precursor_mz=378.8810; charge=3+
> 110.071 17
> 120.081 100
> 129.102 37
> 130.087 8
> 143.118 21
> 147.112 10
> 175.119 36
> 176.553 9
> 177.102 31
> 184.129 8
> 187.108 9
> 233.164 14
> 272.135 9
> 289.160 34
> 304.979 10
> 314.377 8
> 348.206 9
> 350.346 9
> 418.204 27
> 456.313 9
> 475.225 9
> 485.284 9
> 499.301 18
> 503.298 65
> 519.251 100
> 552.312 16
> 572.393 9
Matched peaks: 175.119 [y1] | 289.160 [y2] | 418.204 [y3] | 519.251 [y4] | 503.298 [b5] | 272.135 [y2-NH3] | 485.284 [b5-H2O] | 120.081 [imm. F]
Plausible peptides:
1. KGLGFITENR, 0.99
Chemical formula: C50H83N15O15
Theoretical neutral mass: 1133.6193 Da
Explained intensity: 59%
Backbone bonds with an ion: 5 of 9
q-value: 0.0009
Protein: Ribose import ATP-binding protein RbsA (rbsA, P36947)
Location: 326-335
Organism: Bacillus subtilis
Measured neutral mass: 1133.621 Da

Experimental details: Taxon: Bacillus subtilis subsp. subtilis str. 168. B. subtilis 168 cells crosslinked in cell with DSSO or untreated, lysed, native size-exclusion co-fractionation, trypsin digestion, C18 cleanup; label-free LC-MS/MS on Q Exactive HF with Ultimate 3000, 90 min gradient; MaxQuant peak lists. The sample: strain: 168. The proteins had been digested by trypsin.